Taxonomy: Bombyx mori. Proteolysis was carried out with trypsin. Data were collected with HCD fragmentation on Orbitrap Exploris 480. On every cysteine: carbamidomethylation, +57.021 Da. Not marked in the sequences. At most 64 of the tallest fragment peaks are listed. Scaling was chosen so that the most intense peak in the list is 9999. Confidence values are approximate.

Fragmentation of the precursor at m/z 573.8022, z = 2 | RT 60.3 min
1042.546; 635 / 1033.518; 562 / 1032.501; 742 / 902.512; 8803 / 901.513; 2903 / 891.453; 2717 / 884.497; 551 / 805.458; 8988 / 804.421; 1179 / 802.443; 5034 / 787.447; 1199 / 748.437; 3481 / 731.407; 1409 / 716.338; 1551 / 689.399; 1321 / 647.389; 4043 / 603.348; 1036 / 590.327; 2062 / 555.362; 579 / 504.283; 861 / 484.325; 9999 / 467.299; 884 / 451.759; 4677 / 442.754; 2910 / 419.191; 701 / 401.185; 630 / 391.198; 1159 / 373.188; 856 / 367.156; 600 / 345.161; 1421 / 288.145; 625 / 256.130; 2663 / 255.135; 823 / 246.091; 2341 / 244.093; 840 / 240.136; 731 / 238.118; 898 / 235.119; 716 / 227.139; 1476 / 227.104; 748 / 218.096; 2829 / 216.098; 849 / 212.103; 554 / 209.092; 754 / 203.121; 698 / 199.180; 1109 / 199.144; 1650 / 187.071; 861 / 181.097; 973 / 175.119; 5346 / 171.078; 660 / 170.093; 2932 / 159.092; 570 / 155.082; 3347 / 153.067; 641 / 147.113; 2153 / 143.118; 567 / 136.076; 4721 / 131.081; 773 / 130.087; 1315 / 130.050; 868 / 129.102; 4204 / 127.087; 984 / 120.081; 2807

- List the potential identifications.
  NMVAQVVTER 95%

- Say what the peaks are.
  m/z 175.119: y1
m/z 218.096: a2
m/z 246.091: b2
m/z 345.161: b3
m/z 504.283: y4
m/z 603.348: y5
m/z 731.407: y6
m/z 802.443: y7
m/z 901.513: y8
Looks chimeric with: GGEPGTYPLVR, 2+, precursor 573.30. Ions: b3 244.093, y4 484.325, y5 647.389, y6 748.437, y7 805.458, y8 902.512